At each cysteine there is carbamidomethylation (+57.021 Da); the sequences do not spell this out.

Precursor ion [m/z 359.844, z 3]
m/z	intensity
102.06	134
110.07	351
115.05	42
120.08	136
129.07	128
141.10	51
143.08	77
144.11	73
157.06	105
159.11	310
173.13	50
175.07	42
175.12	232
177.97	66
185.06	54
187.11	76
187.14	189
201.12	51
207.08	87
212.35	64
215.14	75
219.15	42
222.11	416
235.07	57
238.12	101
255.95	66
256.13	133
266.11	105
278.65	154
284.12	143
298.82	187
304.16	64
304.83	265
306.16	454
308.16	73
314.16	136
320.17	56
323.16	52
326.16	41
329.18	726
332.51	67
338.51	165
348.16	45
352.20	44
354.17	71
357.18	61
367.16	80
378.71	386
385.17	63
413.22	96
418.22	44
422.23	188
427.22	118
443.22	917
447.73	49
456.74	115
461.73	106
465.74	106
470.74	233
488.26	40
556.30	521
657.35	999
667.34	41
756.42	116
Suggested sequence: M(+15.99)SSVTLHMR [very strong]
Calculated mass: 1076.5107 Da
Protein match: Zinc finger protein 568 (ZNF568, Q3ZCX4)
Position in protein: 374-382
Residues the ladder does not order: none
Labelled peaks:
175.12 → y1 +R
306.16 → y2 +M
443.22 → y3 +H
222.11 → y3^2
556.30 → y4 +L
278.65 → y4^2
657.35 → y5 +T
329.18 → y5^2
756.42 → y6 +V
378.71 → y6^2
422.23 → y7^2 +S
465.74 → y8^2 +S
235.07 → b2 +M(+15.99)S
320.17 → y5-H2O^2
413.22 → y7-H2O^2
456.74 → y8-H2O^2
357.18 → b4-CH4SO
207.08 → a2
338.51 → p-CH4SO^3
354.17 → p-NH3^3
157.06 → int(SS-H2O)
159.11 → int(SV-CO)
173.13 → int(VT-CO)
175.07 → int(SS)
187.11 → int(SV)
187.14 → int(TL-CO)
201.12 → int(VT)
215.14 → int(TL)
352.20 → int(TLH)
110.07 → H immonium

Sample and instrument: Source organism: Homo sapiens. Recorded for this sample: strain: U2OS; material: cells; method: Q Exactive HF; fraction: F5. Peptides were produced with trypsin as the protease. Fragmentation by HCD.